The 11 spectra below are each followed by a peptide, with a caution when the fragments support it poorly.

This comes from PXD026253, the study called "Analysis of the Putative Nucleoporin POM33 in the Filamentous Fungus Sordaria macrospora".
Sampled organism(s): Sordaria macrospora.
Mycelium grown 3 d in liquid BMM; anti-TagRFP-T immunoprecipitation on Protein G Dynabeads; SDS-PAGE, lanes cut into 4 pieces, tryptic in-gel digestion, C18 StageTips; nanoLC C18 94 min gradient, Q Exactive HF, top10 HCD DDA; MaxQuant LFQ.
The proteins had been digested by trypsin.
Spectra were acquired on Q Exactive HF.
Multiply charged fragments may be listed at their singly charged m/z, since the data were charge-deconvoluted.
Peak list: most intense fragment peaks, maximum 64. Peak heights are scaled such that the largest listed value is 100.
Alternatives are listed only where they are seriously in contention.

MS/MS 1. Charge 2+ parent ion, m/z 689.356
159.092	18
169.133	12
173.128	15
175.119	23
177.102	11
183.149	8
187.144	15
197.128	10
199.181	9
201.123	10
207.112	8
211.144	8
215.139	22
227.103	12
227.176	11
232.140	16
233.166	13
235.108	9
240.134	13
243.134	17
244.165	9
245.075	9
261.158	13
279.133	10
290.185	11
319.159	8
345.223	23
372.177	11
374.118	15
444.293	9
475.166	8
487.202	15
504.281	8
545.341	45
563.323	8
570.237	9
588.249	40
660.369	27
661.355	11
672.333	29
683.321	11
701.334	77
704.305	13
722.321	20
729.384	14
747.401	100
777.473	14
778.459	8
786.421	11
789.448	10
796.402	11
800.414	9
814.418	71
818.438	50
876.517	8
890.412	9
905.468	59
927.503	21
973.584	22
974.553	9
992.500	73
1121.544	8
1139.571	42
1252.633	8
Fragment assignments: no ion series assigned
Assignment: unassigned

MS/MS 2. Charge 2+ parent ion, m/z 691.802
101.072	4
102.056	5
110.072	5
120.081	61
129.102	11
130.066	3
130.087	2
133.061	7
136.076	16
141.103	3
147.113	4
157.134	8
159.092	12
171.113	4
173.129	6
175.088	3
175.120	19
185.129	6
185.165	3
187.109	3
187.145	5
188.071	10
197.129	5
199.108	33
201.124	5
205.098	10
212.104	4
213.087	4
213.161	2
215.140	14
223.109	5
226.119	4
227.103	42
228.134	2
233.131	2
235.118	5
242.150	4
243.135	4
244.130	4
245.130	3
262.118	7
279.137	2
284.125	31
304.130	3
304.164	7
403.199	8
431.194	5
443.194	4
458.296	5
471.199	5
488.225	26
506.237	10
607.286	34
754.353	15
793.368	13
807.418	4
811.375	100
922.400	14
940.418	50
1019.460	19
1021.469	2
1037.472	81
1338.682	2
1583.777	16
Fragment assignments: no ion series assigned
Assignment: no peptide assigned

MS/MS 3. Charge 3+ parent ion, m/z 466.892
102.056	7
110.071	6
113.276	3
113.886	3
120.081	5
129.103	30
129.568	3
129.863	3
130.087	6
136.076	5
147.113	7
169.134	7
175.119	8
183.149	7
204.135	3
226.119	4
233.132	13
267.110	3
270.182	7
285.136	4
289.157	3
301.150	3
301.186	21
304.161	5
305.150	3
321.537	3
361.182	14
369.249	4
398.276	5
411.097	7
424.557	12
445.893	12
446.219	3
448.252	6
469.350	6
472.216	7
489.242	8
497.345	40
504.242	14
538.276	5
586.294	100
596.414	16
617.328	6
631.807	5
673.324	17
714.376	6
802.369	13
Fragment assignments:
- 175.12: y1
- 304.16: y2
- 504.24: y4
- 617.33: y5
- 714.38: y6
- 267.11: b2
- 226.12: b4^2
- 102.06: a1
- 110.07: imm(H)
Assignment: EHLAM[+15.9949]SPIAEER (80%)

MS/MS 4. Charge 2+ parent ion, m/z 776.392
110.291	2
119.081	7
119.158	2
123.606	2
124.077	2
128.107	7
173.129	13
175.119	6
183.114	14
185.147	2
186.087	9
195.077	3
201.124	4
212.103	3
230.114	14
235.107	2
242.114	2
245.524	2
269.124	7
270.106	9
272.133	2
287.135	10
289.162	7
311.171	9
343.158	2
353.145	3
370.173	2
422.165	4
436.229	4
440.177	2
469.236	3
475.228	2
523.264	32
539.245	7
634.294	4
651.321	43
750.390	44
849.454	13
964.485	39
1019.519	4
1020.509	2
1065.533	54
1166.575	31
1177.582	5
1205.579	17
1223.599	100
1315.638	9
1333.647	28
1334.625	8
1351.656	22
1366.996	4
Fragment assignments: no ion series assigned
Assignment: no confident match

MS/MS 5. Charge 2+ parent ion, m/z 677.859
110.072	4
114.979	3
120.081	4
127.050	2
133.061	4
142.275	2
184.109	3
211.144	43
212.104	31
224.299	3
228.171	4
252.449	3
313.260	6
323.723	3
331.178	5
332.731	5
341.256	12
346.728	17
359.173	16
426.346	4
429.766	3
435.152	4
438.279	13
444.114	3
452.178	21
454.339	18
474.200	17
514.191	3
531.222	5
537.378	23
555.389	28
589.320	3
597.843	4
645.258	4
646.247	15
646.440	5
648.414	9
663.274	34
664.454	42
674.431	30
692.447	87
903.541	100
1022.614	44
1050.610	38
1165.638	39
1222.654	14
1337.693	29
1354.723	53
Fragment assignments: no ion series assigned
Assignment: unidentified

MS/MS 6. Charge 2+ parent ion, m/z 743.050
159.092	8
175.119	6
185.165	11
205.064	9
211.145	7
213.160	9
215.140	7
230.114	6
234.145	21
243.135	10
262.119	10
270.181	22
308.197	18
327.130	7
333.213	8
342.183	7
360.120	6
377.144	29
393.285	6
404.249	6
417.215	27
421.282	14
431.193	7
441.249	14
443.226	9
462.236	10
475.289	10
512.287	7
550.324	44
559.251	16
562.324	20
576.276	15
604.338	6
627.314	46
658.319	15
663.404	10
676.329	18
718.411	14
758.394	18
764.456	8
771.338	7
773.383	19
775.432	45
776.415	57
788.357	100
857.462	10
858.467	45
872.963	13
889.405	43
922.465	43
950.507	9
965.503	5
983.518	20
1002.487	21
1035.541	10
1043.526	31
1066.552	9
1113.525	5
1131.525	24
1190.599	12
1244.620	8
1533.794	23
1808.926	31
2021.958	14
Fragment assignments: no ion series assigned
Assignment: no confident match

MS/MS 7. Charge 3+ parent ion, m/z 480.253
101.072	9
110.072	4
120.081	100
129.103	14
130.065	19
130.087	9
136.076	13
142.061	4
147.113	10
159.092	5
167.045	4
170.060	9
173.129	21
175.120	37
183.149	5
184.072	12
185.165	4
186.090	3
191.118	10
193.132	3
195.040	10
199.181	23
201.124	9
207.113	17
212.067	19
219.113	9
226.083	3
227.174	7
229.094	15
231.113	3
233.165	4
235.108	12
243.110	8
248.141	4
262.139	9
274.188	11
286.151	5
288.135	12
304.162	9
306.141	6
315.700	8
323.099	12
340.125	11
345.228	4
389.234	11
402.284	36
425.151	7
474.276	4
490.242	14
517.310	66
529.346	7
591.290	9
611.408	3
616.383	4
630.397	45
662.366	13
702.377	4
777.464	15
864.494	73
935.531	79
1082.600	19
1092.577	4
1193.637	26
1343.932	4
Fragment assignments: no ion series assigned
Assignment: not identified

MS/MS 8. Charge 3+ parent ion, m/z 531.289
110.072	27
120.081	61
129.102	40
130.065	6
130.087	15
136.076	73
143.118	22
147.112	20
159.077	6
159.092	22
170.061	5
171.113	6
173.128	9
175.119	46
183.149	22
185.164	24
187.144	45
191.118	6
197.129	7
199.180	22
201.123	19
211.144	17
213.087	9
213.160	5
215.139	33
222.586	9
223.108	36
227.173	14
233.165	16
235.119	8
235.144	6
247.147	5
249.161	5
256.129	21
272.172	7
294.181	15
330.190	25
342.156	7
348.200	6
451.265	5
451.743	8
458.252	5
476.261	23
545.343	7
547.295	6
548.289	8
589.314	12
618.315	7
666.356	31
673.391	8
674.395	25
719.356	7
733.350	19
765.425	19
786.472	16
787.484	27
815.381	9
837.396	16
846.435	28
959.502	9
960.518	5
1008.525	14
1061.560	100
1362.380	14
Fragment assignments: no ion series assigned
Assignment: no confident match

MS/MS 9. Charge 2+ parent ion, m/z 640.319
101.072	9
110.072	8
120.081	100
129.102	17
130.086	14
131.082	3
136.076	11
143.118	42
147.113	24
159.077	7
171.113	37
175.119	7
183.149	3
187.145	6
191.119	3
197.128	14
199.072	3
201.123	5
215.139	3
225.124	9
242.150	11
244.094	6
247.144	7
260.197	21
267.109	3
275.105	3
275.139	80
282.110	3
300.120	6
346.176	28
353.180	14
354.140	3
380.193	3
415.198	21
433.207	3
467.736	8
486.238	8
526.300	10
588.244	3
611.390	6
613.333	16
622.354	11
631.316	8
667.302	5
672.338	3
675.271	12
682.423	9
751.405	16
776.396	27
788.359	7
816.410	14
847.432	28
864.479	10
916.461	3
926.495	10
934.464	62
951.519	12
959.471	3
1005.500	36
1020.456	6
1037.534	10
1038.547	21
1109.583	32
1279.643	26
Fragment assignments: no ion series assigned
Assignment: unassigned

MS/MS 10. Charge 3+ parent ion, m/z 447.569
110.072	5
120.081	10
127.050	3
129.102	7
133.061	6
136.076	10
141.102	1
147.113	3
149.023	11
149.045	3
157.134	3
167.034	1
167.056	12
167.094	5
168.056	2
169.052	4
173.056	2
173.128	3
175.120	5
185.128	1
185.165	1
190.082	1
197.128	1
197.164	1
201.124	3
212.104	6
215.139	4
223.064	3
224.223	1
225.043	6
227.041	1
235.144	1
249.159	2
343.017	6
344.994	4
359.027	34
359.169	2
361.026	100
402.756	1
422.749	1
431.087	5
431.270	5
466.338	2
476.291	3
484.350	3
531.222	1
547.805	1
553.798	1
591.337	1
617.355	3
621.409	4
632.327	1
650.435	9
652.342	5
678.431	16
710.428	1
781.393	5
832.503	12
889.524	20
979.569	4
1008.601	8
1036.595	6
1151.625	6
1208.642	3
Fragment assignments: no ion series assigned
Assignment: unknown

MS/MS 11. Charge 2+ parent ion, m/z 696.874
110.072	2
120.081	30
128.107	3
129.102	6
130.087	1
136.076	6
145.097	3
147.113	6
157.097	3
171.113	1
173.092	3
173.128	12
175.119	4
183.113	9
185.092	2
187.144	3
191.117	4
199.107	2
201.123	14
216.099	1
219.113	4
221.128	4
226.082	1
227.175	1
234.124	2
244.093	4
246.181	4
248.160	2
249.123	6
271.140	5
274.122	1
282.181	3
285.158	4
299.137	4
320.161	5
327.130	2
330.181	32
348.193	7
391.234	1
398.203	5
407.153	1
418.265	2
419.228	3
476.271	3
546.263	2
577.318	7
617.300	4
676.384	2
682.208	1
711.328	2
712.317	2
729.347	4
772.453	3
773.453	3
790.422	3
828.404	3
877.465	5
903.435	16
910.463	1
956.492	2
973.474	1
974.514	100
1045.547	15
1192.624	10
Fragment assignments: no ion series assigned
Assignment: no reliable match